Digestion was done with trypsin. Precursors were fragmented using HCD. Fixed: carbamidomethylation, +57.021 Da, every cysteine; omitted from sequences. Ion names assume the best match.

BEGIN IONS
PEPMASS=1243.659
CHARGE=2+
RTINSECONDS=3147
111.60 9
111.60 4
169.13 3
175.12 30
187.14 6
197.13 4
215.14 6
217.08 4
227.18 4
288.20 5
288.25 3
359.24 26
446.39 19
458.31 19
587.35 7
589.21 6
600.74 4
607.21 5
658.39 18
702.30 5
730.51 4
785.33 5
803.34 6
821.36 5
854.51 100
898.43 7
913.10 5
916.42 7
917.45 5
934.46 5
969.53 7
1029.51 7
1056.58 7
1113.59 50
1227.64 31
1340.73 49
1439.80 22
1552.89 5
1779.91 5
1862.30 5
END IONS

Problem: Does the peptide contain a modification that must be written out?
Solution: None to report.

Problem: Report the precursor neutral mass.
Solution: 2485.303 Da, which is the difference m/z − 1.00728 multiplied by 2.

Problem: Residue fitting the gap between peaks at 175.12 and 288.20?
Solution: A gap of 113.08 fits leucine or isoleucine (L/I), residue mass 113.08.

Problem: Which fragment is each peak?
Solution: [(175.12, "y1 +R"), (288.20, "y2 +I"), (359.24, "y3 +A"), (458.31, "y4 +V"), (587.35, "y5 +E"), (658.39, "y6 +A"), (854.51, "y8 +PV"), (969.53, "y9 +D"), (1056.58, "y10 +S"), (1113.59, "y11 +G"), (1227.64, "y12 +N"), (1340.73, "y13 +L"), (1439.80, "y14 +V"), (1552.89, "y15 +L"), (215.14, "b2 +TL"), (821.36, "b8"), (197.13, "b2-H2O"), (803.34, "b8-H2O"), (916.42, "b9-H2O"), (1029.51, "b10-H2O"), (187.14, "a2"), (217.08, "int(DT)"), (227.18, "int(LL)")]

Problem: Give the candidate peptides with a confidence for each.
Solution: TLSSSDTELLVLNGSDPVAEVAIR
Confidence: very strong, 99%